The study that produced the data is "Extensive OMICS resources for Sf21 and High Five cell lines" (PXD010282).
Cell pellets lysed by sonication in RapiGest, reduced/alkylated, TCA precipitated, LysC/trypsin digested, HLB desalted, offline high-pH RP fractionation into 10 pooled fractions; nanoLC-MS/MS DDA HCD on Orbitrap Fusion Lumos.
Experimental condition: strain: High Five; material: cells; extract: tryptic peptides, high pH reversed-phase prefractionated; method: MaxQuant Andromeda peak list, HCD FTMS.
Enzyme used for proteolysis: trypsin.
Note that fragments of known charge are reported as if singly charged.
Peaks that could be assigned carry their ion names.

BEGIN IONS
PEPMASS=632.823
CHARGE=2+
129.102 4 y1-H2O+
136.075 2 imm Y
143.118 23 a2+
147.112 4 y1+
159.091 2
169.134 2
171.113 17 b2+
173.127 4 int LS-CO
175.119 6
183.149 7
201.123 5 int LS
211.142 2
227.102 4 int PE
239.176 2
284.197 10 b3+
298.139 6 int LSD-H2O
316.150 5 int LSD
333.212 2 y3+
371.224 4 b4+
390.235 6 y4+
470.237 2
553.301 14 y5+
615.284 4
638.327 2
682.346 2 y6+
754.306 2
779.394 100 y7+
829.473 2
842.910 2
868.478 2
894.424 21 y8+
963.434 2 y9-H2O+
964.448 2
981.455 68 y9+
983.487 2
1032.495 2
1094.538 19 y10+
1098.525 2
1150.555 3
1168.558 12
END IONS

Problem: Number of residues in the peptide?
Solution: Residue count: 12.

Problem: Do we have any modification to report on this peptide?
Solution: Modifications to report: none.

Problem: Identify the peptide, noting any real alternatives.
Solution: GLLSDPEYGSVK, very strong

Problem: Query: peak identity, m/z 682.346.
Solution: For m/z 682.346, the assignment is y6+: the last 6 residues (EYGSVK), charge 1+.